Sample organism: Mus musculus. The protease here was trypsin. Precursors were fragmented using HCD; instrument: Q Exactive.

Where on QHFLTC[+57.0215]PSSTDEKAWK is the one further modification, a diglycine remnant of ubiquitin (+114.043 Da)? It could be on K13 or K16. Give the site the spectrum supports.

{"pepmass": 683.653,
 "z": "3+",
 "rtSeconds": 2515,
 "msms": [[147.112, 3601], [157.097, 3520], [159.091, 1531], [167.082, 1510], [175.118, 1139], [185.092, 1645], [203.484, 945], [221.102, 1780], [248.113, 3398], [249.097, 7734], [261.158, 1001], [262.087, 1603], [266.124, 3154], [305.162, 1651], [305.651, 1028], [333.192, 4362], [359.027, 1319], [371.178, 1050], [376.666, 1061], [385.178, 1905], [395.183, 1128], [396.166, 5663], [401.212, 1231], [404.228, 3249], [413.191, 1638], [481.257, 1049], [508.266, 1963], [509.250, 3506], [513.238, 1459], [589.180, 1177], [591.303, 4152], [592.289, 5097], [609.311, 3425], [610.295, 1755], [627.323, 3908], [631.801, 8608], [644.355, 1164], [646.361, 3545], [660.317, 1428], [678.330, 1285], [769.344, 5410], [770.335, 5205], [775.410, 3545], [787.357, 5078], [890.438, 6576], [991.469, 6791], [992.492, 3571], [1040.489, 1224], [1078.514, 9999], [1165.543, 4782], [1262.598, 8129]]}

Compatible with y1+ at 147.112, y2+ at 333.192 and y3+ at 404.228: K13. Not compatible: K16. It sits on K13: QHFLTC[+57.0215]PSSTDEK[+114.0429]AWK.

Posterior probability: 99%
Fragment assignments: 147.112 = y1+ | 157.097 = int PS-CO | 159.091 = immonium W | 167.082 = int PS-H2O | 185.092 = int PS | 248.113 = b2-H2O+ | 249.097 = b2-NH3+ | 261.158 = int FL | 262.087 = int TC[+57.0215] | 266.124 = b2+ | 305.162 = b5-H2O++ | 305.651 = b5-NH3++ | 333.192 = y2+ | 385.178 = b6-H2O++ | 395.183 = b3-H2O+ | 396.166 = b3-NH3+ | 404.228 = y3+ | 413.191 = b3+ | 508.266 = b4-H2O+ | 509.250 = b4-NH3+ | 609.311 = b5-H2O+ | 610.295 = b5-NH3+ | 627.323 = b5+ | 631.801 = y10++ | 646.361 = y4+ | 769.344 = b6-H2O+ | 770.335 = b6-NH3+ | 775.410 = y5+ | 787.357 = b6+ | 890.438 = y6+ | 1078.514 = y8+ | 1165.543 = y9+ | 1262.598 = y10+